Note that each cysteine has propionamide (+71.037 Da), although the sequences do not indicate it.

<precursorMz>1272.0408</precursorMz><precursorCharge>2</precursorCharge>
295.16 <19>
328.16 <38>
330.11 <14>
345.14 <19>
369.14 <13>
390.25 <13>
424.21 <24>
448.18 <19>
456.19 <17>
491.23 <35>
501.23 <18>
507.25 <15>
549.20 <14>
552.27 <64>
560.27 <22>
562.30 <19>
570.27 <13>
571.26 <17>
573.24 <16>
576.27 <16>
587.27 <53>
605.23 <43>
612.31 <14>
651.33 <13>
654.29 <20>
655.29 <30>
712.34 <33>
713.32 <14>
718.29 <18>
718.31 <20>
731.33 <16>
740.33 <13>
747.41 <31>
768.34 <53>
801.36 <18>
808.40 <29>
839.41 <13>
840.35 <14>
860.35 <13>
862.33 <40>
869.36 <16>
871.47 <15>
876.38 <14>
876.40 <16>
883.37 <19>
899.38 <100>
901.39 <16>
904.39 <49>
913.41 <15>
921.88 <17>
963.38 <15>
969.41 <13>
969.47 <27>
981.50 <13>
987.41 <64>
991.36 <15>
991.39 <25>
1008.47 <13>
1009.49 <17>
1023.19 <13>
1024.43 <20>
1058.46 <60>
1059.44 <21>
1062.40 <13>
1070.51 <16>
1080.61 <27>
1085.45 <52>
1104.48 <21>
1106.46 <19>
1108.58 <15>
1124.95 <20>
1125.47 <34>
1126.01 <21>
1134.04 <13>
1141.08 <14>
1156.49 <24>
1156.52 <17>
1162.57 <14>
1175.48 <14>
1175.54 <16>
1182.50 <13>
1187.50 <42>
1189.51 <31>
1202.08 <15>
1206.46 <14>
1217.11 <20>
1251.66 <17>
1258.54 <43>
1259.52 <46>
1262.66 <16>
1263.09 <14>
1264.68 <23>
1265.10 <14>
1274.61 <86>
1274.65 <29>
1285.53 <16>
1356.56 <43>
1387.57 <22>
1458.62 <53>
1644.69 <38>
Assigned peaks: 295.16 y2 +LY, 424.21 y3 +E, 552.27 y4 +Q, 768.34 y6 +SE, 899.38 y7 +M, 1085.45 y8 +W, 1156.49 y9 +A, 1285.53 y10 +E, 1356.56 y11 +A, 328.16 b3 +AQQ, 491.23 b4 +Y, 654.29 b5 +Y, 801.36 b6 +F, 987.41 b8 +DA, 1058.46 b9 +A, 1187.50 b10 +E, 1258.54 b11 +A, 1387.57 b12 +E, 1458.62 b13 +A, 1644.69 b14 +W, 969.41 b8-H2O
Plausible peptides: {"AQQYYFDAAEAEAWMSEQELY": "99%"}
Mass error: +1.4 ppm
Bond coverage: 15 of 20
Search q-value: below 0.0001
Organism: Homo sapiens
Neutral mass: 2542.067 Da
Termini: one end was not made by the enzyme

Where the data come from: Sample origin: Homo sapiens. Experimental condition: material: cerebral cortex; clinical group: chronic traumatic encephalopathy; extract: sarkosyl-insoluble fraction. Digestion enzyme: trypsin. Note that the instrument was timsTOF Pro.